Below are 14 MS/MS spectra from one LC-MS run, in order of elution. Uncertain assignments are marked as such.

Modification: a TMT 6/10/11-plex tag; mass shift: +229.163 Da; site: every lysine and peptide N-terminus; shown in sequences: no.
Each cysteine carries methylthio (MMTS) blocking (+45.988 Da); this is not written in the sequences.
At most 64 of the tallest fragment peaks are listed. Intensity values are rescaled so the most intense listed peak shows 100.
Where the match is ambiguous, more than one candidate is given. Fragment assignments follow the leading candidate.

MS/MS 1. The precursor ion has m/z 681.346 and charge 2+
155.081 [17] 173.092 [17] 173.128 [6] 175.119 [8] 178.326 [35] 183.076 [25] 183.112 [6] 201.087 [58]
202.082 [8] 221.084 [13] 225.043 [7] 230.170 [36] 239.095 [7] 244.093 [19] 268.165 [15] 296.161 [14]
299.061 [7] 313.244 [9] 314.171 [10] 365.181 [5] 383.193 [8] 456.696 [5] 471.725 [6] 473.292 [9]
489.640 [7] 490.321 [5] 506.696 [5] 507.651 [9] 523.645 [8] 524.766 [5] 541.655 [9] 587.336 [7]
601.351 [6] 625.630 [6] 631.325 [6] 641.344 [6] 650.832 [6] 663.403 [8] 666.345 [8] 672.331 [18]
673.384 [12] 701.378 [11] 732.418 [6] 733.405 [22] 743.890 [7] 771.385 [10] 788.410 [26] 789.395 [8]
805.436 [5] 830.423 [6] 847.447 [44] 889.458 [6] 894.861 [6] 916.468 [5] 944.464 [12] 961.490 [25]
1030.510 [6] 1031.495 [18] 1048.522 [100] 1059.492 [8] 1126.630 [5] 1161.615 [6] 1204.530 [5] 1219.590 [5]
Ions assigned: -
Possible peptides: unknown

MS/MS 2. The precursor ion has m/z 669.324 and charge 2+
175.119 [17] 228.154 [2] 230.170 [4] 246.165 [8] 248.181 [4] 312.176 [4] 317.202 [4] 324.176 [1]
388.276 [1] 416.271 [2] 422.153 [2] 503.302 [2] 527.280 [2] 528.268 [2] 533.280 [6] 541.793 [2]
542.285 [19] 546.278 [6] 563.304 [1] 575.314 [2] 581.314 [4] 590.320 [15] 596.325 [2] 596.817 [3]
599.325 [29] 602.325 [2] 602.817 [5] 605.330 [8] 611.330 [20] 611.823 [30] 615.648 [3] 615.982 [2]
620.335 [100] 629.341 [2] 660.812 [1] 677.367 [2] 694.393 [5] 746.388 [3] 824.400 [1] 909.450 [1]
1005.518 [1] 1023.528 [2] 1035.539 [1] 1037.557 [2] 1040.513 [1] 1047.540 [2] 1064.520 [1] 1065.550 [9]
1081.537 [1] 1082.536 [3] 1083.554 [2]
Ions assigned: {"y1 +R": 175.119, "b1 +S": 317.202, "b2 +V": 416.271, "b3 +S": 503.302, "b5 +SS": 677.367, "y4-H3PO4": 563.304, "y7-H3PO4": 824.400, "b6-H3PO4": 746.388, "b7-H3PO4": 909.450, "b8-H3PO4": 1065.550, "b8-H3PO4++": 533.280, "a2": 388.276, "precursor-H3PO4++": 620.335, "precursor-NH3++": 660.812, "cleaved tag": 230.170}
Possible peptides:
  SVSSSS[Phospho]YRR (toss-up, 45%)
  SVSSS[Phospho]SYRR (long shot, 5%)
  something else (toss-up, 50%)
Same sequence; the site is what is uncertain.

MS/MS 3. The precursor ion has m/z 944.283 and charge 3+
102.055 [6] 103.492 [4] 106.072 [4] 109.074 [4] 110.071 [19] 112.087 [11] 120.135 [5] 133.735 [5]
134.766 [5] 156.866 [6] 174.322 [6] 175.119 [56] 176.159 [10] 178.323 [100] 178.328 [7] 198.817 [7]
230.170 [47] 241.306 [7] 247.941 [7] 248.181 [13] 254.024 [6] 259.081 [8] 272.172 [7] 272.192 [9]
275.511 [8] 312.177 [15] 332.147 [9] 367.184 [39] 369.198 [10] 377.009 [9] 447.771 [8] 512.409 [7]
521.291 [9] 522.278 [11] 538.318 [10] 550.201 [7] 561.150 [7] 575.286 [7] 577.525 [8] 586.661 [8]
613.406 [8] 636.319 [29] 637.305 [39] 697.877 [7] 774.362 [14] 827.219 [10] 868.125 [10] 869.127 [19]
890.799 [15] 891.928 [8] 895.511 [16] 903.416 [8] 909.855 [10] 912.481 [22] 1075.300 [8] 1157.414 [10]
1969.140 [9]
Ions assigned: -
Possible peptides: unknown

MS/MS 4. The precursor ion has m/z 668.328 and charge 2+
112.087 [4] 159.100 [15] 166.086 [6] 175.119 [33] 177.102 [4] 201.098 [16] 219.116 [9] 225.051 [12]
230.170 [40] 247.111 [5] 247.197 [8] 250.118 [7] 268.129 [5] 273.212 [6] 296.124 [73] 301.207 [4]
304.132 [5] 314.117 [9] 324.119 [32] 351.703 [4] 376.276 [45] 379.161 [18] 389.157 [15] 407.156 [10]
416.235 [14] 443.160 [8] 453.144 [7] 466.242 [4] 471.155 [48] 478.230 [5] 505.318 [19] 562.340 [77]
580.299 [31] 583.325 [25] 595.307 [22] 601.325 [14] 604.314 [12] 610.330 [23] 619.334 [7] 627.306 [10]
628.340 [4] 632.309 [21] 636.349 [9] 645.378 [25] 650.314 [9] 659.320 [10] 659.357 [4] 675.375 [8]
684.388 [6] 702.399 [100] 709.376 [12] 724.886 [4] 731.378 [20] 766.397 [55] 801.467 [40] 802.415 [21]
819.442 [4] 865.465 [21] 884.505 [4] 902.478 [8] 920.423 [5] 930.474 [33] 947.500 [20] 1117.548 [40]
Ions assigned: -
Possible peptides: unknown

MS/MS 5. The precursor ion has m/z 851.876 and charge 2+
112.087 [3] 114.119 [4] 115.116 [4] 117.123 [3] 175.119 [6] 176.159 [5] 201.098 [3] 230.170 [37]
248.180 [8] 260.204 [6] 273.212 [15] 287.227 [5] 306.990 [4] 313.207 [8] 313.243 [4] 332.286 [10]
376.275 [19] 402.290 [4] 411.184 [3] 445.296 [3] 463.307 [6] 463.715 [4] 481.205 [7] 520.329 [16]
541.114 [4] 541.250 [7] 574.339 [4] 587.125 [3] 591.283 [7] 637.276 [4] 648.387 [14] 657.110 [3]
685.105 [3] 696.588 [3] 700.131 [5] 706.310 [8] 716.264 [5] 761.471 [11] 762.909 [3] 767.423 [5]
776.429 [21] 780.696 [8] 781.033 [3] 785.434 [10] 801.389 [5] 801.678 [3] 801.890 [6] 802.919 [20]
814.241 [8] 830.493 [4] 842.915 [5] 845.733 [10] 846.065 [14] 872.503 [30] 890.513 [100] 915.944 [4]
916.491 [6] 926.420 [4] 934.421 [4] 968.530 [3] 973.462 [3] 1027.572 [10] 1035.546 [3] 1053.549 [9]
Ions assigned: -
Possible peptides: unidentified

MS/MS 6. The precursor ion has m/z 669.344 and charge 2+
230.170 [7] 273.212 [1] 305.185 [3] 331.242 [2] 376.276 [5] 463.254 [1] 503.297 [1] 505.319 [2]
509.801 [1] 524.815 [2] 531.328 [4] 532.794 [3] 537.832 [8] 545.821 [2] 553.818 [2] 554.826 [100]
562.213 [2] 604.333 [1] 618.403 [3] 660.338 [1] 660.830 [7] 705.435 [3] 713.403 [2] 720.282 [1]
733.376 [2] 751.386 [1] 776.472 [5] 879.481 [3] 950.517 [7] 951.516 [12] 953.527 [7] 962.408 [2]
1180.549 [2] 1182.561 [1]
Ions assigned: {"y1 +K": 376.276, "y2 +E": 505.319, "y3 +L": 618.403, "b6": 962.408, "precursor-H2O++": 660.338, "precursor-NH3++": 660.830, "cleaved tag": 230.170}
Possible peptides:
  CEPDLEK (toss-up, 45%)
  something else (toss-up, 55%)

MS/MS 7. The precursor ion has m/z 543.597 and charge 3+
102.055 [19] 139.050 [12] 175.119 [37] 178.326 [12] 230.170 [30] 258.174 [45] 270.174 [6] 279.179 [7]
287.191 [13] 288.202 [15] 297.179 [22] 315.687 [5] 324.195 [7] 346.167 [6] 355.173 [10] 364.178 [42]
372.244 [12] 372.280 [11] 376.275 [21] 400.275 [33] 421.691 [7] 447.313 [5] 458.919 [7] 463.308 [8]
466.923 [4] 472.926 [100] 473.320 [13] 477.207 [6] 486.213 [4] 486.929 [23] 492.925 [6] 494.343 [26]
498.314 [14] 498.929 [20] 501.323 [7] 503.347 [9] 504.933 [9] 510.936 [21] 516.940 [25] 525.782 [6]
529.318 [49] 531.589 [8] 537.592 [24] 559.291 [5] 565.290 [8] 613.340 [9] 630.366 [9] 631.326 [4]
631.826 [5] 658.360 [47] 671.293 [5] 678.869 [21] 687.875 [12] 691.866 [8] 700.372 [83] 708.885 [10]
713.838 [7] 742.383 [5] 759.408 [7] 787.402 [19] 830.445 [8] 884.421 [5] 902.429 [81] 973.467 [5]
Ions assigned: -
Possible peptides: unassigned

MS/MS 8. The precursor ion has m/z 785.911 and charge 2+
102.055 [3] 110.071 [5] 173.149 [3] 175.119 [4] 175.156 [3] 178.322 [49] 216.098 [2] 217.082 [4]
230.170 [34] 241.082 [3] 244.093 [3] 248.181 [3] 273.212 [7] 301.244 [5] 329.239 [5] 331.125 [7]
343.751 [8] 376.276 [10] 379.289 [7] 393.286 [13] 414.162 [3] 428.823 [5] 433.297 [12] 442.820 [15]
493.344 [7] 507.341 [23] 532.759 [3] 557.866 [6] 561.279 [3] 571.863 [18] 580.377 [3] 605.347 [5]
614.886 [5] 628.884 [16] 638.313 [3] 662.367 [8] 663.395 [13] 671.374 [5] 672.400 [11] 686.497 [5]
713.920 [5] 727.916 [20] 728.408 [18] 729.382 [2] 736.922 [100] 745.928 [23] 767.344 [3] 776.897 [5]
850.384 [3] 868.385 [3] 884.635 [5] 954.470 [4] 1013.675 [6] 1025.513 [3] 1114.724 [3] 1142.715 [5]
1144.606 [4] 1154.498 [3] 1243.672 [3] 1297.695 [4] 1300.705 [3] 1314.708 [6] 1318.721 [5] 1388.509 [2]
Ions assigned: -
Possible peptides: no reliable match

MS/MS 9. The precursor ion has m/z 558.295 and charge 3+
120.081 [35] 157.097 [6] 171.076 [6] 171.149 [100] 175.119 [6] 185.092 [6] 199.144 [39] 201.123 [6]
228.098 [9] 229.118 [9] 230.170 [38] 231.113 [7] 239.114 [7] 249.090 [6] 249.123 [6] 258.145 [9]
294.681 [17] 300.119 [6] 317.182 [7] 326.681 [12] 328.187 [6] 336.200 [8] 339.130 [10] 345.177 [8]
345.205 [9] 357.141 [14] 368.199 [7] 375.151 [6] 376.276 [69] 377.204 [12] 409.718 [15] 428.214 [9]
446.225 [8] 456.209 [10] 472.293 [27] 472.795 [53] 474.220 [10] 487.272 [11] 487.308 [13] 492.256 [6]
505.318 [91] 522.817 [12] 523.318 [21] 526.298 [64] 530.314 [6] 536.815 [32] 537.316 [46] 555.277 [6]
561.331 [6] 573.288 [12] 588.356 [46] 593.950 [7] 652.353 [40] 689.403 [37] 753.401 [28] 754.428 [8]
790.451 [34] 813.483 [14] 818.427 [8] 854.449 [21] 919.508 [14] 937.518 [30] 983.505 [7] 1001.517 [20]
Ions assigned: -
Possible peptides: no reliable match

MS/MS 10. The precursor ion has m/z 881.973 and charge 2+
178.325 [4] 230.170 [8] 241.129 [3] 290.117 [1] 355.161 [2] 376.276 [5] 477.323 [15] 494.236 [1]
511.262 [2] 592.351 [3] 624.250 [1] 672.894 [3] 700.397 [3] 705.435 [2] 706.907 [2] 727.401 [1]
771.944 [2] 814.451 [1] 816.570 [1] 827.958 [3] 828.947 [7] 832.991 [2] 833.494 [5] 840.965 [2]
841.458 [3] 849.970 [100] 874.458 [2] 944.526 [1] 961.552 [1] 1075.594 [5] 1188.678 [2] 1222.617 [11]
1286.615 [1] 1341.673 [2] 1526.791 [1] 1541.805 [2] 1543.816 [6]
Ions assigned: -
Possible peptides: unidentified

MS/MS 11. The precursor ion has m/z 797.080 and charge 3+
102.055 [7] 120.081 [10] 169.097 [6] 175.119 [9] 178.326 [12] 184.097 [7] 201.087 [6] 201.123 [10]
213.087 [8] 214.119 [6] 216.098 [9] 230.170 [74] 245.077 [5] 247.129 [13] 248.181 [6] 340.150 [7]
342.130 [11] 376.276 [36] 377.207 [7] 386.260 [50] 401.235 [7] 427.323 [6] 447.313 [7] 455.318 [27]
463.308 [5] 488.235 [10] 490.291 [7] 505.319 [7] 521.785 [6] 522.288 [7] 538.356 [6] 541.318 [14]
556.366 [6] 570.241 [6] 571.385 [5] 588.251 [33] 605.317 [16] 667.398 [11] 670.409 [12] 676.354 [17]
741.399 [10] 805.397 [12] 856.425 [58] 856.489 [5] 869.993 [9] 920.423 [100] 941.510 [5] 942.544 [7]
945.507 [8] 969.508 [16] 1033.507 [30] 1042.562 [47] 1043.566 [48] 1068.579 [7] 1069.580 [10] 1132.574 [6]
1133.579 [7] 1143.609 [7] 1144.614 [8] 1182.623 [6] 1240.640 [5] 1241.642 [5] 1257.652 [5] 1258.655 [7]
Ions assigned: -
Possible peptides: unknown

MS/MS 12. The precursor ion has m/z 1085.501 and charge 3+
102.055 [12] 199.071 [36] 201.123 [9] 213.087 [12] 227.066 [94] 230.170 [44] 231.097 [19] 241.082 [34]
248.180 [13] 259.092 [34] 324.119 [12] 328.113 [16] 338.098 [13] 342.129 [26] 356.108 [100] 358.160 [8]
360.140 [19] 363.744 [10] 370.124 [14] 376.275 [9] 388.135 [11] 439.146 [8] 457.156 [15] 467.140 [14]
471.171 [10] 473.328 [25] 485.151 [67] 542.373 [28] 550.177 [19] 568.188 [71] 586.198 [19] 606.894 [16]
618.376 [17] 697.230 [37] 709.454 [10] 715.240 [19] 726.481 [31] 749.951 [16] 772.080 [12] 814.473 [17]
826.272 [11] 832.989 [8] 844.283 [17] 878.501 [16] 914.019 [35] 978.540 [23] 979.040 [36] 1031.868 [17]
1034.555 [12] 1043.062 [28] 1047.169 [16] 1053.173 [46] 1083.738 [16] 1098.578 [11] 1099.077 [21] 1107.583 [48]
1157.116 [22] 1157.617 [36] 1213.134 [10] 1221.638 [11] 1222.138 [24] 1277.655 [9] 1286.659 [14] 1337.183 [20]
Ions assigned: -
Possible peptides: not identified

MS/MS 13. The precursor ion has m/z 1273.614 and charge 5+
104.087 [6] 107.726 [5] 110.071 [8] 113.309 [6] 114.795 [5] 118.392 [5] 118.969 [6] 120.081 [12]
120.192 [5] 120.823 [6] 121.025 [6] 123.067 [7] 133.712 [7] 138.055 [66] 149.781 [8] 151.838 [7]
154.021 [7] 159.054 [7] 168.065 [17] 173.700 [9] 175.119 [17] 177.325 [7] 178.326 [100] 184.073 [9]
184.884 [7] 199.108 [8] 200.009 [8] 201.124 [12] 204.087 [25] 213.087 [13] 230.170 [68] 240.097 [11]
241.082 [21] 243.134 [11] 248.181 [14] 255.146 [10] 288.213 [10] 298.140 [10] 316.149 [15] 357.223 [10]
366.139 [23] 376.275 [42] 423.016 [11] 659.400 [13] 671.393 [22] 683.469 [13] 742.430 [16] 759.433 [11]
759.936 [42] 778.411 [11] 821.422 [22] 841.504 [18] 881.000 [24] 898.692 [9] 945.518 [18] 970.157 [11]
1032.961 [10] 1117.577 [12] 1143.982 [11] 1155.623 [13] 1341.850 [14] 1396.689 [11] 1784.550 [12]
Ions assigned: -
Possible peptides: unknown

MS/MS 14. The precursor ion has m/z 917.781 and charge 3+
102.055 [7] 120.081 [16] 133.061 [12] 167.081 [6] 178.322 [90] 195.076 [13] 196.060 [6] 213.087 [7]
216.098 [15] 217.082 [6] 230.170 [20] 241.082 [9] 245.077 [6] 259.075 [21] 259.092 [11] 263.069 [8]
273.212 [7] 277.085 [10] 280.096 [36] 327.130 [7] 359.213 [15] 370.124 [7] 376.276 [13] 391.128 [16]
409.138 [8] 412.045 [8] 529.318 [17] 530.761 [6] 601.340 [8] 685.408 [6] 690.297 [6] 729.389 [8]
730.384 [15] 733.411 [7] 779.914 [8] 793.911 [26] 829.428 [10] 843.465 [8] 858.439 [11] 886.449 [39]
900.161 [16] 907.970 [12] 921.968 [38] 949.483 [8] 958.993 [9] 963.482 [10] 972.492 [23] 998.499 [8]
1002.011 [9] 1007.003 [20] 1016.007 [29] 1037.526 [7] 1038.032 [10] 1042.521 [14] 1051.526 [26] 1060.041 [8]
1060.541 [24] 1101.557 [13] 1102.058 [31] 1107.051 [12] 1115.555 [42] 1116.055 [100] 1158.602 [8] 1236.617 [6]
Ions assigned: -
Possible peptides: unassigned

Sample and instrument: In terms of species, the sample is from Mus musculus. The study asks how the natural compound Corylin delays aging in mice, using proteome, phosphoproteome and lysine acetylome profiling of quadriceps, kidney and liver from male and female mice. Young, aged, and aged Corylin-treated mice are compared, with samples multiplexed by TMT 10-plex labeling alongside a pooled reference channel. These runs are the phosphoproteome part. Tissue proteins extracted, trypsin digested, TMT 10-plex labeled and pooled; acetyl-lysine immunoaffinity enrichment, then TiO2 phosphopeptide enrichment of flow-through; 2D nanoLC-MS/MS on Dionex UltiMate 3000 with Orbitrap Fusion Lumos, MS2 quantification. Conditions of this sample: strain: C57BL/6J; material: quadriceps muscle; extract: TiO2 phosphopeptide enrichment (acetyl-lysine flow-through); sex: male; mixed groups: young, aged, aged + Corylin, pooled reference. The proteins had been digested by trypsin. Note that the instrument was Orbitrap Fusion Lumos.